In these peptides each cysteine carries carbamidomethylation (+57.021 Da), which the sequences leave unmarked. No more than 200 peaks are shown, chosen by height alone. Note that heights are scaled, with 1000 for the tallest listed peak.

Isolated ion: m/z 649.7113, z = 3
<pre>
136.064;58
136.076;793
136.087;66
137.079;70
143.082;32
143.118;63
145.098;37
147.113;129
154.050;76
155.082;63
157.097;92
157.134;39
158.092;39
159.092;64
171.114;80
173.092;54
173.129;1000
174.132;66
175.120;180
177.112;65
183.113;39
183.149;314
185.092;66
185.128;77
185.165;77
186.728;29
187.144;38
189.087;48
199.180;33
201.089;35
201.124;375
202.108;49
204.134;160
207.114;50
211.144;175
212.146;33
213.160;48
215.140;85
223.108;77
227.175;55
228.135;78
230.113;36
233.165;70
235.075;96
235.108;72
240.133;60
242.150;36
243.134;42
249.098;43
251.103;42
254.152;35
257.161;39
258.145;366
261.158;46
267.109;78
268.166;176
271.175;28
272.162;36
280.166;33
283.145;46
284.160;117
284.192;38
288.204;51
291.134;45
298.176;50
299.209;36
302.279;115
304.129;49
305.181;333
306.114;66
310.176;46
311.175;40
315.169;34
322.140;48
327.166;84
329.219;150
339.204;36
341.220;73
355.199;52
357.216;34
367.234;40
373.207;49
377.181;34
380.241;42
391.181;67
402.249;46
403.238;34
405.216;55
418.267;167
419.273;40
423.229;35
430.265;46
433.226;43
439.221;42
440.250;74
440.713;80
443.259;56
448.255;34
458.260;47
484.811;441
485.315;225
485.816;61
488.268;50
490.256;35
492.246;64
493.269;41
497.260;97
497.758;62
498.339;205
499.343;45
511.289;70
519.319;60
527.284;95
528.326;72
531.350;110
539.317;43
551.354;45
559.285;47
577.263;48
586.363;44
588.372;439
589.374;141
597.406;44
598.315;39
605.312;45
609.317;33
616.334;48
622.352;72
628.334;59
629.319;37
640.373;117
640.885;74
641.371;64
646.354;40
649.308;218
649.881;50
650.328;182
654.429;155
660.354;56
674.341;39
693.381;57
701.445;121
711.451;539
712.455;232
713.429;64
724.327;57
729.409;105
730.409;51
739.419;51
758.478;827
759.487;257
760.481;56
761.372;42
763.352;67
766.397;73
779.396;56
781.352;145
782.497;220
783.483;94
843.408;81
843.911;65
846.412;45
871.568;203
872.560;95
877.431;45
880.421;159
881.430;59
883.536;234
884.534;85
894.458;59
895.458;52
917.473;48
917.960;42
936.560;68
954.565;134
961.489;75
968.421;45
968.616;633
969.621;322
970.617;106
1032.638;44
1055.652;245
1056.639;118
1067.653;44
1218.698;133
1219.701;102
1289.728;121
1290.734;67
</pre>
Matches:
  SLGVTSIAYSPLGLGLLTGK 0.99
Formula: C89H151N21O27
Theoretical neutral mass: 1946.1088 Da
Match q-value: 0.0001
From protein: NADP-dependent oxidoreductase domain-containing protein (Esi_0314_0014, D8LL18)
Location: 231-250
Species: Ectocarpus siliculosus
Neutral mass: 1946.112 Da
Ions assigned: {"136.08": "Y immonium", "137.08": "Y immonium+i", "143.12": "int. LG-28", "147.11": "y1", "157.10": "int. GV", "157.13": "int. IA-28", "171.11": "int. LG", "173.13": "a2", "174.13": "a2+i", "183.11": "b2-18", "183.15": "int. PL-28", "185.09": "int. SP", "185.13": "int. IA", "187.14": "int. LT-28", "189.09": "int. TS", "199.18": "int. LL-28", "201.12": "b2", "204.13": "y2", "207.11": "int. AY-28", "211.14": "int. PL", "212.15": "int. PL+i", "215.14": "int. LT", "223.11": "int. YS-28", "227.18": "int. LL", "228.14": "int. GLG", "235.11": "int. AY", "240.13": "b3-18", "251.10": "int. YS", "254.15": "int. SIA-18", "258.15": "b3", "268.17": "int. PLG", "272.16": "int. SIA", "280.17": "int. SPL-18", "298.18": "int. SPL", "304.13": "int. AYS-18", "305.18": "y3", "322.14": "int. AYS", "329.22": "a4", "339.20": "b4-18", "341.22": "int. LGLG", "355.20": "int. SPLG", "357.22": "b4", "373.21": "int. TSIA", "418.27": "y4", "419.27": "y4+i", "430.27": "a5", "440.25": "b5-18", "458.26": "b5", "484.81": "y10^2", "485.32": "y10^2+i", "485.82": "y10^2+2i", "519.32": "y11-18^2", "527.28": "b6-18", "528.33": "y11^2", "531.35": "y5", "551.35": "int. PLGLGL", "588.37": "y6", "589.37": "y6+i", "640.37": "b7-18", "641.37": "b7-18+i", "729.41": "b8", "730.41": "b8+i", "758.48": "y8", "759.49": "y8+i", "871.57": "y9", "961.49": "b10-18", "968.62": "y10", "969.62": "y10+i", "970.62": "y10+2i", "1055.65": "y11", "1218.70": "y12", "1219.70": "y12+i"}

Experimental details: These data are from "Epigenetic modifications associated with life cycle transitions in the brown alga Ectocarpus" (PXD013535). Material from Ectocarpus siliculosus was analysed. Recorded for this sample: strain: Ec32; material: histones from isolated nuclei; extract: acid-extracted histones, SDS-PAGE gel band, protease digest. The peptides come from proteins digested with trypsin. Mass spectrometer: Q Exactive HF-X. Fragmentation method: HCD.